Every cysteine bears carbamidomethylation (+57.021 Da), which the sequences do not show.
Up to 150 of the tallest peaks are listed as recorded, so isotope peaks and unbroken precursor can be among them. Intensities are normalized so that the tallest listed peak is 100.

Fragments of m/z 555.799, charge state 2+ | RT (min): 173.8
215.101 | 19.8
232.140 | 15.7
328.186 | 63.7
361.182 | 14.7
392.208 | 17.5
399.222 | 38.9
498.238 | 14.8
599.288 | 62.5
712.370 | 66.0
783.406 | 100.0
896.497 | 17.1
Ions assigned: 215.101 (b2) | 232.140 (y2) | 328.186 (b3) | 361.182 (y3) | 392.208 (y7++) | 399.222 (b4) | 498.238 (y4) | 599.288 (y5) | 712.370 (y6) | 783.406 (y7) | 896.497 (y8)
Suggested sequence: [Formyl]-SVLALTHEGR
Match confidence: probable, 85%
Next best: something else (outside chance, 15%)
Bond coverage: 7 of 9 | Protein: Prostaglandin F2 receptor negative regulator (PTGFRN, Q9P2B2) | Location: 195-204 | Order not shown by the fragments: S1-V2, G9-R10

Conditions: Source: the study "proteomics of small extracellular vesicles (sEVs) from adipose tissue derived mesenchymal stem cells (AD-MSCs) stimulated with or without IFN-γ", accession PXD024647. The sample comes from Homo sapiens. Digestion protease: trypsin. Data were collected on Q Exactive HF.